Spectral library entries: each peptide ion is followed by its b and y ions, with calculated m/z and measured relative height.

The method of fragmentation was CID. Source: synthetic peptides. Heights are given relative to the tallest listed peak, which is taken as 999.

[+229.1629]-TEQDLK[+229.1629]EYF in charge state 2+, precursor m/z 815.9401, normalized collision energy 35
'331.218': 60 [b1]
'460.260': 170 [b2]
'586.313': 20 [y7 2+]
'587.348': 330 [b6 2+]
'588.319': 100 [b3]
'650.835': 30 [y8 2+]
'651.869': 709 [b7 2+]
'703.346': 999 [b4]
'733.401': 589 [b8 2+]
'928.534': 829 [y5]
'1043.561': 120 [y6]
'1171.620': 140 [y7]
'1173.688': 20 [b6]
'1300.662': 100 [y8]
'1302.731': 10 [b7]

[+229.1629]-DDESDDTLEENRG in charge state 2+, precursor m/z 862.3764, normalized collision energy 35
'345.197': 90 [b1]
'346.183': 110 [y3]
'359.180': 20 [y6 2+]
'409.704': 10 [y7 2+]
'460.224': 320 [b2]
'475.226': 90 [y4]
'568.247': 20 [y10 2+]
'589.267': 130 [b3]
'604.269': 60 [y5]
'632.768': 20 [y11 2+]
'676.299': 90 [b4]
'690.281': 40 [y12 2+]
'717.353': 60 [y6]
'791.326': 949 [b5]
'818.400': 999 [y7]
'824.860': 320 [b12 2+]
'906.353': 529 [b6]
'933.427': 400 [y8]
'1007.400': 70 [b7]
'1048.454': 30 [y9]
'1120.484': 110 [b8]
'1135.486': 110 [y10]
'1249.527': 140 [b9]
'1264.529': 190 [y11]
'1378.570': 110 [b10]
'1379.556': 110 [y12]
'1492.612': 20 [b11]

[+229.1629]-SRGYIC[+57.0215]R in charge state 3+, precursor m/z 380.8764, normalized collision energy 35
'168.078': 10 [y2 2+]
'175.119': 450 [y1]
'224.620': 100 [y3 2+]
'237.155': 410 [b2 2+]
'265.666': 100 [b3 2+]
'306.152': 60 [y4 2+]
'317.202': 160 [b1]
'334.663': 220 [y5 2+]
'335.150': 999 [y2]
'347.198': 300 [b4 2+]
'403.740': 480 [b5 2+]
'412.713': 290 [y6 2+]
'448.234': 979 [y3]
'473.303': 40 [b2]
'483.755': 769 [b6 2+]
'530.325': 20 [b3]
'611.297': 150 [y4]
'668.318': 280 [y5]
'693.388': 30 [b4]
'806.472': 20 [b5]

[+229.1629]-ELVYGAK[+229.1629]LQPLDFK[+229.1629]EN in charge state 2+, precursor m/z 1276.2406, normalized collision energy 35
'359.213': 20 [b1]
'472.297': 140 [b2]
'571.365': 210 [b3]
'610.330': 20 [y8 2+]
'619.361': 40 [y3]
'666.872': 10 [y9 2+]
'730.948': 80 [b9 2+]
'734.429': 190 [b4]
'766.430': 569 [y4]
'779.474': 20 [b10 2+]
'791.450': 140 [b5]
'836.016': 30 [b11 2+]
'845.501': 50 [y10 2+]
'862.487': 160 [b6]
'881.019': 40 [y11 2+]
'881.457': 120 [y5]
'893.529': 200 [b12 2+]
'909.530': 80 [y12 2+]
'967.064': 30 [b13 2+]
'991.062': 140 [y13 2+]
'994.541': 20 [y6]
'1040.596': 40 [y14 2+]
'1091.593': 669 [y7]
'1097.138': 160 [y15 2+]
'1145.693': 330 [b14 2+]
'1210.214': 759 [b15 2+]
'1219.652': 649 [y8]
'1332.736': 609 [y9]
'1460.888': 999 [b9]
'1557.940': 30 [b10]
'1671.025': 90 [b11]
'1689.994': 70 [y10]
'1761.031': 30 [y11]
'1786.052': 849 [b12]
'1818.053': 120 [y12]
'1933.120': 50 [b13]
'1981.116': 80 [y13]

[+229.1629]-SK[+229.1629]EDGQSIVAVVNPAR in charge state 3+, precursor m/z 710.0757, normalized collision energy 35
'343.209': 30 [y3]
'402.255': 80 [b3 2+]
'457.252': 70 [y4]
'459.768': 999 [b4 2+]
'488.279': 40 [b5 2+]
'552.308': 180 [b6 2+]
'556.320': 150 [y5]
'595.825': 470 [b7 2+]
'652.367': 509 [b8 2+]
'655.389': 170 [y6]
'674.460': 70 [b2]
'701.901': 410 [b9 2+]
'726.426': 360 [y7]
'727.884': 90 [y14 2+]
'737.419': 490 [b10 2+]
'786.953': 310 [b11 2+]
'825.494': 470 [y8]
'836.488': 90 [b12 2+]
'893.509': 150 [b13 2+]
'906.512': 30 [y15 2+]
'918.530': 30 [b4]
'938.578': 110 [y9]
'942.036': 10 [b14 2+]
'975.551': 20 [b5]
'977.554': 80 [b15 2+]
'1025.610': 120 [y10]
'1103.610': 20 [b6]
'1190.642': 20 [b7]
'1210.690': 370 [y12]
'1325.717': 30 [y13]

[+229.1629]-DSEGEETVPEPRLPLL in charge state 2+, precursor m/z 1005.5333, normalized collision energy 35
'342.239': 10 [y3]
'345.197': 70 [b1]
'432.229': 30 [b2]
'455.323': 10 [y4]
'561.272': 110 [b3]
'618.293': 50 [b4]
'708.477': 999 [y6]
'747.336': 170 [b5]
'778.375': 180 [b12 2+]
'833.438': 10 [y15 2+]
'834.918': 40 [b13 2+]
'837.519': 10 [y7]
'876.378': 210 [b6]
'883.444': 20 [b14 2+]
'934.572': 519 [y8]
'939.986': 90 [b15 2+]
'977.426': 170 [b7]
'1033.641': 120 [y9]
'1076.495': 509 [b8]
'1134.688': 160 [y10]
'1173.547': 20 [b9]
'1263.731': 110 [y11]
'1302.590': 539 [b10]
'1392.773': 20 [y12]
'1449.795': 130 [y13]
'1578.837': 20 [y14]
'1665.869': 120 [y15]
'1668.828': 10 [b13]

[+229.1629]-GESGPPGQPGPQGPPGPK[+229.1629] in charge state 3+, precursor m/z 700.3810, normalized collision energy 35
'362.731': 110 [y5 2+]
'391.242': 40 [y6 2+]
'473.328': 30 [y2]
'503.798': 80 [y8 2+]
'530.350': 20 [y3]
'560.288': 30 [b4]
'580.835': 999 [y10 2+]
'627.403': 50 [y4]
'644.864': 20 [y11 2+]
'657.341': 30 [b5]
'724.456': 140 [y5]
'770.428': 30 [y14 2+]
'781.477': 60 [y6]
'811.415': 10 [b7]
'939.473': 440 [b8]
'1006.588': 20 [y8]
'1093.548': 30 [b10]
'1160.662': 20 [y10]
'1318.659': 10 [b12]
'1375.680': 30 [b13]

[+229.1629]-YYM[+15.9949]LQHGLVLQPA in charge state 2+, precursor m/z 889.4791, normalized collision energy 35
'538.317': 10 [y10 2+]
'541.271': 20 [b6 2+]
'569.781': 60 [b7 2+]
'626.323': 160 [b8 2+]
'640.403': 20 [y6]
'675.858': 150 [b9 2+]
'703.332': 20 [b3]
'732.400': 120 [b10 2+]
'796.429': 999 [b11 2+]
'816.416': 40 [b4]
'834.483': 20 [y8]
'844.955': 60 [b12 2+]
'944.475': 30 [b5]
'1081.534': 30 [b6]
'1251.639': 20 [b8]
'1350.708': 20 [b9]
'1463.792': 20 [b10]

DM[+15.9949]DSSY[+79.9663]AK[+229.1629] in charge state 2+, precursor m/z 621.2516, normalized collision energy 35
'263.070': 240 [b2]
'376.276': 470 [y1]
'378.097': 270 [b3]
'389.191': 30 [y4 2+]
'432.707': 60 [y5 2+]
'447.313': 909 [y2]
'465.129': 380 [b4]
'490.220': 80 [y6 2+]
'552.161': 80 [b5]
'563.738': 100 [y7 2+]
'690.343': 509 [y3]
'777.375': 999 [y4]
'795.190': 110 [b6]
'864.407': 430 [y5]
'866.227': 160 [b7]
'979.434': 440 [y6]